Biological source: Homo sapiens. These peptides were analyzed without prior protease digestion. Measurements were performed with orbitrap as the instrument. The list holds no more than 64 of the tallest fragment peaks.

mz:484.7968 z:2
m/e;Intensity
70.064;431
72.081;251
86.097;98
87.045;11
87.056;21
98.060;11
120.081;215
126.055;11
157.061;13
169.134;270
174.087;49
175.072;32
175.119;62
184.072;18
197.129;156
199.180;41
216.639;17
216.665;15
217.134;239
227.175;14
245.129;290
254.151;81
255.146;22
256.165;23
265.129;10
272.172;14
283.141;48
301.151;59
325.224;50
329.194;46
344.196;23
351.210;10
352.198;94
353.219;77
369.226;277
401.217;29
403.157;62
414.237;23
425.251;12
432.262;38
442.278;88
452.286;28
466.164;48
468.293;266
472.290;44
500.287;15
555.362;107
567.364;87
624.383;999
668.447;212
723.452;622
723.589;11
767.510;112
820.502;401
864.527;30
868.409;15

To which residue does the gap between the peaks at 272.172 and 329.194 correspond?
Gap: 57.022 | Match: glycine (G) | Residue mass: 57.021

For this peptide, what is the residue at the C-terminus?
R, that is, arginine.

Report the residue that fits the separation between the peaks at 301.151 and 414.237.
A difference of 113.086 is observed; it matches leucine or isoleucine (L/I), residue mass 113.084.

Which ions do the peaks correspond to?
175.119 y1, 272.172 y2, 329.194 y3, 442.278 y4, 555.362 y5, 668.447 y6, 767.510 y7, 301.151 b3, 414.237 b4, 255.146 y2-NH3, 425.251 y4-NH3, 184.072 b2-H2O, 283.141 b3-H2O, 87.056 a1, 174.087 a2, 70.064 P immonium, 72.081 V immonium, 86.097 L/I immonium

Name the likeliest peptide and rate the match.
NSVLIIGPR
Confidence: 0.99
Probable second peptide in the scan: FPVGVVPPR (2+, m/z 484.29): 245.129 b2, 344.196 b3, 369.226 y3, 401.217 b4, 468.293 y4, 500.287 b5, 567.364 y5, 624.383 y6, 723.452 y7, 820.502 y8